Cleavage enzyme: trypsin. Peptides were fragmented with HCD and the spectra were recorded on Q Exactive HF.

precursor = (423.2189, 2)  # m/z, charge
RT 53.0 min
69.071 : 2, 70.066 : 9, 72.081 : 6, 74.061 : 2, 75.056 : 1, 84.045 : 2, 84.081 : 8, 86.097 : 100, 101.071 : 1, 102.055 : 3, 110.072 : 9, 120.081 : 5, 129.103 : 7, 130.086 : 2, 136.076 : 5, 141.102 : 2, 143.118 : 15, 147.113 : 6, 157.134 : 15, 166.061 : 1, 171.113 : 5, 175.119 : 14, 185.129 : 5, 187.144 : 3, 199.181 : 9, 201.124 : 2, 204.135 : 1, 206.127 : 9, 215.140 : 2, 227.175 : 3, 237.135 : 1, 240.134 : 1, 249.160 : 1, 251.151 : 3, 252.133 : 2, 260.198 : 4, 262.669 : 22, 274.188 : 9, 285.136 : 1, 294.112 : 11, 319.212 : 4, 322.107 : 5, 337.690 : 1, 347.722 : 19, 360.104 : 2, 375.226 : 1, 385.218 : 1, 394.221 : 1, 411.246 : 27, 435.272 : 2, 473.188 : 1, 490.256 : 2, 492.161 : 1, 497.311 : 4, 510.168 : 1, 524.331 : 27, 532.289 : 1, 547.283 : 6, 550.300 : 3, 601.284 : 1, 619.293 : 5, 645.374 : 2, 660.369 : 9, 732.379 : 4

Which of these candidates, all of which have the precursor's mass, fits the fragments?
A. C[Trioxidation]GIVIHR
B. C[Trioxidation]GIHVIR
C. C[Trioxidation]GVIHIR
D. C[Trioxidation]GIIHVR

Candidate D: C[Trioxidation]GIIHVR. Matches (b and y ions) = 6 for A, 6 for B, 3 for C and 8 for D.

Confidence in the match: fairly high
Fragment matches:
86.097 → imm. L/I
411.246 → y3
524.331 → y4
262.669 → y4++
347.722 → y6++
143.118 → int. GI-CO
175.119 → y1
294.112 → a3
110.072 → imm. H
274.188 → y2
199.181 → int. II-CO
72.081 → imm. V
322.107 → b3
171.113 → int. GI
319.212 → y5++
251.151 → int. IH
227.175 → int. II
394.221 → y3-NH3
237.135 → int. HV